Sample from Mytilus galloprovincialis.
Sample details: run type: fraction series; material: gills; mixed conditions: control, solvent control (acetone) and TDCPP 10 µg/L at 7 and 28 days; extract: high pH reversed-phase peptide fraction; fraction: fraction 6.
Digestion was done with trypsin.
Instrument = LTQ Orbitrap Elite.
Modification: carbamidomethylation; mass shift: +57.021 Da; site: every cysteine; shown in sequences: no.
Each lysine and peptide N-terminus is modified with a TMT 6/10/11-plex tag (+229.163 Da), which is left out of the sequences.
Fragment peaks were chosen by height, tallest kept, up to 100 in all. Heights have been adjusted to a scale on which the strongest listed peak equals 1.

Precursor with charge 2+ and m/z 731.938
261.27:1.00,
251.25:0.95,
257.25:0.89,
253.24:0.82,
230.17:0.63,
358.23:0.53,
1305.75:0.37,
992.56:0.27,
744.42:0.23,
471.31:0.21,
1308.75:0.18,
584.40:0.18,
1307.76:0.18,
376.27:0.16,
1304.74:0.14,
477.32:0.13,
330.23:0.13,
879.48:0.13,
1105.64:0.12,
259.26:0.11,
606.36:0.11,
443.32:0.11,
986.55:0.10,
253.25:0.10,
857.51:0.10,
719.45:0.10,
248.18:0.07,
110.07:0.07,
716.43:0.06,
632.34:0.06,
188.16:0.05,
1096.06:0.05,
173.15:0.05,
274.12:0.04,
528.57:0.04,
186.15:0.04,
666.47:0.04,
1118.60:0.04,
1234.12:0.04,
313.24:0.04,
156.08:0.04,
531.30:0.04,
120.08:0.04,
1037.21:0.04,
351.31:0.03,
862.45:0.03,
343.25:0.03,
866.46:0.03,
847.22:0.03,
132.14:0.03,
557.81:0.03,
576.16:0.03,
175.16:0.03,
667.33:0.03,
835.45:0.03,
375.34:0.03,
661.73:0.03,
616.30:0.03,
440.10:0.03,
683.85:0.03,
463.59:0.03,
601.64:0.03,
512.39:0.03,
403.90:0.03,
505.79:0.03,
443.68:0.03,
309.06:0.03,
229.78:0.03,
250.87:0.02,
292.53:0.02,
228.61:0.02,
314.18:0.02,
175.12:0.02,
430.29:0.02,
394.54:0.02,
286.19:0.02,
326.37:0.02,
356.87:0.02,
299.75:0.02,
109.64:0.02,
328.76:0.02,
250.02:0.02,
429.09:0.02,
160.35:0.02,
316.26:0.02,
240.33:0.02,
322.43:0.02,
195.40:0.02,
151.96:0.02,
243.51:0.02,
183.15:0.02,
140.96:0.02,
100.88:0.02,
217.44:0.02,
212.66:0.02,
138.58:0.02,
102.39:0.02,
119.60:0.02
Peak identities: y1 +K = 376.27 | y2 +T = 477.32 | y3 +E = 606.36 | y4 +L = 719.45 | y5 +C = 879.48 | y6 +L = 992.56 | y7 +I = 1105.64 | b1 +Q = 358.23 | b2 +I = 471.31 | b3 +L = 584.40 | b4 +C = 744.42 | b5 +L = 857.51 | b6 +E = 986.55 | y5-17 = 862.45 | a1 = 330.23 | a2 = 443.32 | a4 = 716.43 | tag ion = 230.17
Candidates, best first:
#1 QILCLETK 0.95
Molecular formula: C59[13C]8H117N13[15N]2O18S; Monoisotopic mass: 1461.8631 Da; Share of listed intensity explained: 33%; Cleavages seen: 7 of 7; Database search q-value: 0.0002; Observed mass: 1461.861 Da; Stretches of unproven order: none